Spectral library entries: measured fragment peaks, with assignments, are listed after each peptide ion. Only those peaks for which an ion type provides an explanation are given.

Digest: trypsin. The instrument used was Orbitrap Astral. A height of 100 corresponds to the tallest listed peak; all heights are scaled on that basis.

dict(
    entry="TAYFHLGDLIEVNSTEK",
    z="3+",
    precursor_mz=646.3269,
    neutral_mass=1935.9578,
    mass_to_charge=[120.0805, 136.0756, 145.0969, 173.0920, 207.1125, 235.1073, 448.1974, 464.2355, 578.2782, 677.3442, 806.3864, 905.4111, 919.4694, 1018.4992, 1019.5016, 1204.6128, 1317.6967],
    rel_int=[34, 30, 87, 38, 32, 25, 32, 25, 58, 55, 100, 47, 27, 36, 39, 23, 24],
    ion=["imm(F)", "imm(Y)", "a2", "b2", "int(AY-CO)", "int(AY)", "int(YFH)", "y4", "y5", "y6", "y7", "b8", "y8", "b9", "b9 iso1", "y11", "y12"]
)
Probability correct: 0.99

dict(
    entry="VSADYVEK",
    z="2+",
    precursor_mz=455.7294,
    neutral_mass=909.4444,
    mass_to_charge=[129.1021, 130.0861, 136.0756, 147.1126, 159.1126, 187.1074, 240.1338, 258.1449, 276.1548, 350.1335, 437.1664, 538.2864, 653.3134, 724.3503, 811.3828],
    rel_int=[88, 5, 37, 12, 34, 31, 7, 5, 8, 5, 5, 14, 19, 52, 100],
    ion=["y1-H2O", "y1-NH3", "imm(Y)", "y1", "a2", "b2", "b3-H2O", "b3", "y2", "int(ADY)", "int(SADY)", "y4", "y5", "y6", "y7"]
)
Probability correct: 0.99

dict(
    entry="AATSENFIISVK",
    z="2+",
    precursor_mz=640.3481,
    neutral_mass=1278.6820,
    mass_to_charge=[115.0864, 129.1020, 143.0812, 147.1125, 159.1129, 187.1073, 189.0867, 333.2123, 446.2976, 559.3810, 820.4926, 949.5328],
    rel_int=[41, 44, 64, 61, 35, 100, 37, 63, 38, 34, 34, 42],
    ion=["a2", "y1-H2O", "b2", "y1", "int(SV-CO)", "int(SV)", "int(TS)", "y3", "y4", "y5", "y7", "y8"]
)
Probability correct: 0.99